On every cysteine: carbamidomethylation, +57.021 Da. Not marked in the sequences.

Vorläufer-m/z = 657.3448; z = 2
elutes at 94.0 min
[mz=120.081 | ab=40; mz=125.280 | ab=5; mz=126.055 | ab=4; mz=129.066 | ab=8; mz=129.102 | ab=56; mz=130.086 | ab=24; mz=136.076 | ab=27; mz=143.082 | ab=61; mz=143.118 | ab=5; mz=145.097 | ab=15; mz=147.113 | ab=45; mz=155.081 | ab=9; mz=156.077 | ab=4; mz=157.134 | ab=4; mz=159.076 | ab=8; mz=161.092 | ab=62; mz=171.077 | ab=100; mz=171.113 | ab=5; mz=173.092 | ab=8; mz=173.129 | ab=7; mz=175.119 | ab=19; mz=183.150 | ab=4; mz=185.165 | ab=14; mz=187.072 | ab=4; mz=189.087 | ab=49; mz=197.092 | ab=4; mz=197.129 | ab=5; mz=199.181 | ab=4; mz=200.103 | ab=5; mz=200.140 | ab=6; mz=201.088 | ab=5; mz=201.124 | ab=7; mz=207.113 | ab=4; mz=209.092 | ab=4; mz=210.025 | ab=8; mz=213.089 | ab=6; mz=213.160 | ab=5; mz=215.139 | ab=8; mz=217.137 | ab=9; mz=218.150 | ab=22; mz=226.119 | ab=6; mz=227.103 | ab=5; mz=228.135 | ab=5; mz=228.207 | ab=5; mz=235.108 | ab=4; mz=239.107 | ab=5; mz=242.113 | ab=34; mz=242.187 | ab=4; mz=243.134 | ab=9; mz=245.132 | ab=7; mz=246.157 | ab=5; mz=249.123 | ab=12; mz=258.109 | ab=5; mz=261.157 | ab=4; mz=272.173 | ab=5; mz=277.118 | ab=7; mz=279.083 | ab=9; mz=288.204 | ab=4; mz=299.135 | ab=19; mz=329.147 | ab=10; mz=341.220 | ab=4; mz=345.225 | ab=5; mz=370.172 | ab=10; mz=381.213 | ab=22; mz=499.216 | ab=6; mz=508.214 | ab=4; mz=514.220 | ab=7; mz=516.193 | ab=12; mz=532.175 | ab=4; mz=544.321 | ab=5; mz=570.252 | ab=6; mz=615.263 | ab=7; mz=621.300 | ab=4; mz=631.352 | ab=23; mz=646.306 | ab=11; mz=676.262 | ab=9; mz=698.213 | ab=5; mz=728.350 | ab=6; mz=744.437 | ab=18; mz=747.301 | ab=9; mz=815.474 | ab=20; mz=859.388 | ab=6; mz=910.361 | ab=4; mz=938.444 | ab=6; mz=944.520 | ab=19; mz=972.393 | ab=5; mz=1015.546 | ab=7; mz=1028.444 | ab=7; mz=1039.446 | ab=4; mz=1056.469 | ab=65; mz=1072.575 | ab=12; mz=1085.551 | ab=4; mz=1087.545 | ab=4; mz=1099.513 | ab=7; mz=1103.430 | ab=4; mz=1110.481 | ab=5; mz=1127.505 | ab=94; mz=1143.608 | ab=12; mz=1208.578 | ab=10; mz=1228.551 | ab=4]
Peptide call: [+42.0106]-QAGAEALSQAVAR
Match confidence: probable
PTMs: acetylation on the N-terminus
Formula: C54H92N18O20
Calculated monoisotopic mass: 1312.6735 Da
Error: +1.2 ppm
Share of listed intensity explained: 30%
Backbone bonds with an ion: 11 of 12
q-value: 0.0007
From protein: Stalled ribosome sensor GCN1 (GCN1, Q92616)
Organism: Homo sapiens
Observed mass: 1312.675 Da
Stretches of unproven order: Q9-A10
Fragment annotation: 171.077 = b1, 143.082 = a1, 242.113 = b2, 631.352 = y6, 815.474 = y8, 299.135 = b3, 944.520 = y9, 175.119 = y1, 744.437 = y7, 1072.575 = y11, 1143.608 = y12, 370.172 = b4, 329.147 = internal AGAE, 1015.546 = y10, 499.216 = b5, 570.252 = b6, 345.225 = y3, 200.103 = internal AGA, 544.321 = y5, 258.109 = internal GAE, 246.157 = y2

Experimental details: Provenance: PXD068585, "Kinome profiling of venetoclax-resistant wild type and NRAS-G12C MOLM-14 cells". This one is from Homo sapiens. Experimental condition: strain: MOLM-14; material: cells; genotype: NRAS G12C; extract: multiplexed kinase inhibitor bead enrichment. Protease: trypsin. Tandem mass spectra were obtained on Q Exactive HF by means of HCD fragmentation.